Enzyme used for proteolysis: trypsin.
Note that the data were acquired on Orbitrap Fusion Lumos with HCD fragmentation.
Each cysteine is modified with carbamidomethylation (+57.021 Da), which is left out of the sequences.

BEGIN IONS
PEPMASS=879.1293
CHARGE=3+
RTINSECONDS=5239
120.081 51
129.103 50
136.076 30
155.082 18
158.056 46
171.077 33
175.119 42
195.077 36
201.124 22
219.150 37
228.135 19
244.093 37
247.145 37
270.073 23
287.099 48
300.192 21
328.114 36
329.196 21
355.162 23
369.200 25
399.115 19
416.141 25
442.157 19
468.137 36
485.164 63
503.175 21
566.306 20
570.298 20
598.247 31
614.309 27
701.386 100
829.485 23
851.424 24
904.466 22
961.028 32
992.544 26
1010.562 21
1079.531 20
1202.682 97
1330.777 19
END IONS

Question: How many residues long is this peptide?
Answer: 22 residues long.

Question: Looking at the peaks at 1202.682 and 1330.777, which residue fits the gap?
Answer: The gap equals 128.095 and corresponds to lysine (K), which has a residue mass of 128.095.

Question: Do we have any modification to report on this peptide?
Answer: Yes, list carbamylation on the N-terminus.

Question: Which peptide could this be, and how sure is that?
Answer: [Carbamyl]-NEESLVFVQTDKPIYKPEQTVK
Conf.: 85%

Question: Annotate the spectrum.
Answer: 701.386 [y6] | 1202.682 [y10] | 485.164 [b4-H2O] | 120.081 [Imm-F] | 129.103 [y1-H2O] | 287.099 [b2] | 158.056 [b1] | 219.150 [internal VF-CO] | 247.145 [internal VF] | 961.028 [y16^2+] | 598.247 [b5-H2O] | 136.076 [Imm-Y] | 992.544 [y8] | 416.141 [b3] | 270.073 [b2-NH3] | 829.485 [y7] | 355.162 [internal PEQ] | 201.124 [internal SL] | 300.192 [internal SLV] | 1010.562 [y17^2+] | 503.175 [b4] | 1330.777 [y11] | 228.135 [internal VQ] | 399.115 [b3-NH3]

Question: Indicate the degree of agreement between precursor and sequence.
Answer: The theoretical m/z is 879.1253, which gives an error of +4.5 ppm.

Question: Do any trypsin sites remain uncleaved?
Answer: No site was missed.

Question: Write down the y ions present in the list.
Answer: y6, y7, y8, y10, y11, y16 and y17.